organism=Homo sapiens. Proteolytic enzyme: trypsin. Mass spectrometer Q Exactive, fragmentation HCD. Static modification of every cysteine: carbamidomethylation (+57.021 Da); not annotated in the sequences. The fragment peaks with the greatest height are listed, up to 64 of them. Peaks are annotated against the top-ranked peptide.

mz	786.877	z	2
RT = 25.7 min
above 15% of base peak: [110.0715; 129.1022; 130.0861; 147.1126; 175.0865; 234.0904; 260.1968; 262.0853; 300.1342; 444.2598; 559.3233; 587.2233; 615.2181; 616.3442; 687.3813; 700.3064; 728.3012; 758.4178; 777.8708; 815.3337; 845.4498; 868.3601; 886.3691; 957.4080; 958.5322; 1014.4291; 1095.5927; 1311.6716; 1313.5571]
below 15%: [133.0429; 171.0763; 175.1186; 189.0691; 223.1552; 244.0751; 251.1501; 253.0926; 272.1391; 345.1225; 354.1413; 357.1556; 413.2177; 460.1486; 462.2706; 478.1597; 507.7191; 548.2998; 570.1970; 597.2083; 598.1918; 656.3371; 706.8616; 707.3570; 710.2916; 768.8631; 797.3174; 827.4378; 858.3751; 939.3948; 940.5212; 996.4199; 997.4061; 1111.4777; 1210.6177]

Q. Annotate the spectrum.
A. imm. H at 110.0715 | y(1)-H2O at 129.1022 | y(1)-NH3 at 130.0861 | a(1) at 133.0429 | y(1) at 147.1126 | internal-HI-CO at 223.1552 | a(2) at 234.0904 | b(2)-H2O at 244.0751 | internal-HI at 251.1501 | internal-DH at 253.0926 | y(2) at 260.1968 | b(2) at 262.0853 | internal-PW[Oxidation]-CO at 272.1391 | internal-PW[Oxidation] at 300.1342 | b(3)-H2O at 345.1225 | internal-TDH at 354.1413 | internal-GPW[Oxidation] at 357.1556 | internal-PW[Oxidation]L at 413.2177 | y(3)-H2O at 444.2598 | b(4)-H2O at 460.1486 | y(3) at 462.2706 | b(4) at 478.1597 | b(10)^2 at 507.7191 | y(10)^2 at 548.2998 | y(4) at 559.3233 | a(5) at 587.2233 | b(5)-H2O at 597.2083 | b(5) at 615.2181 | y(5) at 616.3442 | y(12)^2 at 656.3371 | y(6) at 687.3813 | a(6) at 700.3064 | y(13)^2 at 706.8616 | y(13)^2 isotope at 707.3570 | b(6)-H2O at 710.2916 | b(6) at 728.3012 | y(7) at 758.4178 | precursor-H2O^2 at 777.8708 | b(7)-H2O at 797.3174 | b(7) at 815.3337 | y(8)-H2O at 827.4378 | y(8) at 845.4498 | a(8) at 858.3751 | b(8)-H2O at 868.3601 | b(8) at 886.3691 | b(9)-H2O at 939.3948 | y(9)-H2O at 940.5212 | b(9) at 957.4080 | y(9) at 958.5322 | b(10)-H2O at 996.4199 | b(10) at 1014.4291 | y(10) at 1095.5927 | b(11) at 1111.4777 | y(11) at 1210.6177 | y(12) at 1311.6716 | b(12) at 1313.5571

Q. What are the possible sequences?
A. CTTDHISAAGPW[Oxidation]LK - 0.90

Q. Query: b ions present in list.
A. b2, b4, b5, b6, b7, b8, b9, b10, b11 and b12.